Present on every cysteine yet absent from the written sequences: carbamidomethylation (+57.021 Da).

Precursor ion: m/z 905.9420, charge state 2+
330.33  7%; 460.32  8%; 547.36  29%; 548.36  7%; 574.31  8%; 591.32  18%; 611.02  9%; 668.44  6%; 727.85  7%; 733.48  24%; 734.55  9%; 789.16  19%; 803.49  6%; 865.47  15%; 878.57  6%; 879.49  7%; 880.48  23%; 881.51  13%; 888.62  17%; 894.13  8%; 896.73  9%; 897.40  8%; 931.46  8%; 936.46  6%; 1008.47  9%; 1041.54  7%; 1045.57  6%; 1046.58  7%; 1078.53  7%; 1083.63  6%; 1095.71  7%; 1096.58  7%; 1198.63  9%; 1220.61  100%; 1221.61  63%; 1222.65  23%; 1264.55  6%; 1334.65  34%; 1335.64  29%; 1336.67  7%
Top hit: FSLENPDQFWSTLAR
Certainty: 0.99
PTMs: none | Calculated mass: 1809.8686 Da | Mass error: +0.5 ppm | Backbone bonds with an ion: 8 of 14 | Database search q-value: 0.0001
Annotation:
330.33  7% b3-H2O; 460.32  8% y4; 547.36  29% y5; 548.36  7% y5 iso1; 574.31  8% b5-NH3; 591.32  18% b5; 611.02  9% y10^2+; 668.44  6% ?; 727.85  7% ?; 733.48  24% y6; 734.55  9% y6 iso1; 789.16  19% y13^2+; 803.49  6% b7; 865.47  15% ?; 878.57  6% ?; 879.49  7% ?; 880.48  23% y7; 881.51  13% y7 iso1; 888.62  17% ?; 894.13  8% ?; 896.73  9% parent-H2O^2+; 897.40  8% ?; 931.46  8% b8; 936.46  6% ?; 1008.47  9% y8; 1041.54  7% ?; 1045.57  6% ?; 1046.58  7% ?; 1078.53  7% b9; 1083.63  6% ?; 1095.71  7% ?; 1096.58  7% ?; 1198.63  9% ?; 1220.61  100% y10; 1221.61  63% y10 iso1; 1222.65  23% ?; 1264.55  6% b10; 1334.65  34% y11; 1335.64  29% y11 iso1; 1336.67  7% ?

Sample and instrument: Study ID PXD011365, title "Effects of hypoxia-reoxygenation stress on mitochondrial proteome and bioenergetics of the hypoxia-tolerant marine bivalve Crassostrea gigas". The analysed material came from Magallana gigas. Sample details: material: gill mitochondria; extract: phosphoprotein-enriched mitochondrial proteins. The peptides result from digestion with trypsin. The experiment used CID for fragmentation. Expect fragment mass errors of up to 0.5 m/z.